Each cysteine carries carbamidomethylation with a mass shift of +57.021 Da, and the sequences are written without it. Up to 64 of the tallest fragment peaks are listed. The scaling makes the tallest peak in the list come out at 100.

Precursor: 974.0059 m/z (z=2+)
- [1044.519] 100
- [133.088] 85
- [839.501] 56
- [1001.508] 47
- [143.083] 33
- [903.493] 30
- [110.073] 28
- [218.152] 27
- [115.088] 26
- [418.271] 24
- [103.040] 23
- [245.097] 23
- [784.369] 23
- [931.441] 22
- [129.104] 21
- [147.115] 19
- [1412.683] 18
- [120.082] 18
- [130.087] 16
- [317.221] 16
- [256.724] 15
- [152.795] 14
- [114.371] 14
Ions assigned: 147.115 y1 +K | 218.152 y2 +A | 317.221 y3 +V | 418.271 y4 +T | 143.083 b1 +[Carbamyl]-V | 784.369 b6 | 931.441 b7 +F | 1044.519 b8 +L | 129.104 y1-H2O | 130.087 y1-NH3 | 839.501 y8-CH4SO | 115.088 a1 | 245.097 internal PM[Oxidation] | 110.073 Imm-H | 120.082 Imm-F
Best match: [Carbamyl]-VLDFEHFLPM[Oxidation]LQTVAK (80%); else anything else (20%)
Observed mass: 1945.997 Da

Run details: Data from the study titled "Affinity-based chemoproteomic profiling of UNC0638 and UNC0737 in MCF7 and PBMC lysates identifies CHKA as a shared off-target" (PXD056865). The sample originates from Homo sapiens. The sample: strain: peripheral blood mononuclear cells; material: whole cell lysate; extract: affinity pull-down on immobilised UNC0965 (biotinylated UNC0638). Proteolytic enzyme: trypsin. Mass spectrometer: Q Exactive. Processing: isotope clusters collapsed and converted to charge 1; other peaks left as measured.